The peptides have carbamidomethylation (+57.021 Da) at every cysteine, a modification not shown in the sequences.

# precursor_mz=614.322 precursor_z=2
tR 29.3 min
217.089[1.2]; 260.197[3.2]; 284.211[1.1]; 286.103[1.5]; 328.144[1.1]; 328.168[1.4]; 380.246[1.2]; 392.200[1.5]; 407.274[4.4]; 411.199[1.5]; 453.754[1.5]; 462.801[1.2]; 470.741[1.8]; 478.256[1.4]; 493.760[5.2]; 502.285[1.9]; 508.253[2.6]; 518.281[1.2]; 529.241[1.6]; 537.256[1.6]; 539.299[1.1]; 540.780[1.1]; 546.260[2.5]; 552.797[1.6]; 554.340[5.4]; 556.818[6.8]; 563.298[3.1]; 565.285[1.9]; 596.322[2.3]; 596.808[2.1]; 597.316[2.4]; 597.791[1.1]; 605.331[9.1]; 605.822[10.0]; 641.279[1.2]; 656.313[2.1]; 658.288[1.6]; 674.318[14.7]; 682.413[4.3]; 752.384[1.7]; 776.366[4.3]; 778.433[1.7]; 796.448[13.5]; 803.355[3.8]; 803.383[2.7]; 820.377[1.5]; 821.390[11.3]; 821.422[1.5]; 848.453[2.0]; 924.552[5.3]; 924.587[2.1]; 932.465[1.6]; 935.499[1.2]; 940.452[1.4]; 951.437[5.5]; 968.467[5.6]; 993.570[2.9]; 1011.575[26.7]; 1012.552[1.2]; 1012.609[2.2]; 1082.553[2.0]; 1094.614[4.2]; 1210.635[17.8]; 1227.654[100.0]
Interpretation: DTSKNQFFLK, probability 99%
Mods: none
Formula: C56H86N14O17
Monoisotopic mass: 1226.6295 Da
Matched intensity: 72%
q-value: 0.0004
Measured neutral mass: 1226.629 Da
Ions assigned:
ion	m/z
y2	260.197
y3	407.274
y4	554.340
y6	796.448
y7	924.552
y8	1011.575
y9(2+)	556.818
b5	546.260
b6	674.318
b7	821.390
b7(2+)	411.199
b8	968.467
y8-H2O	993.570
y9-H2O	1094.614
b3-H2O	286.103
b6-H2O	656.313
b7-H2O	803.383
b8-NH3	951.437
precursor-H2O(2+)	605.331
precursor-NH3(2+)	605.822
precursor	1227.654
KNQF internal	518.281
NQFF internal	537.256

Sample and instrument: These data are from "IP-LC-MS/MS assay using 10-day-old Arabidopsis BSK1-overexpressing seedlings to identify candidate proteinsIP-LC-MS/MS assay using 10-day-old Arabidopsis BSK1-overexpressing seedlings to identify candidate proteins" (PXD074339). Biological source: Arabidopsis thaliana. Conditions of this sample: material: seedlings; time: 10 days; extract: anti-GFP immunoprecipitation. Proteolysis was carried out with trypsin. Spectra were recorded on timsTOF Pro using CID fragmentation.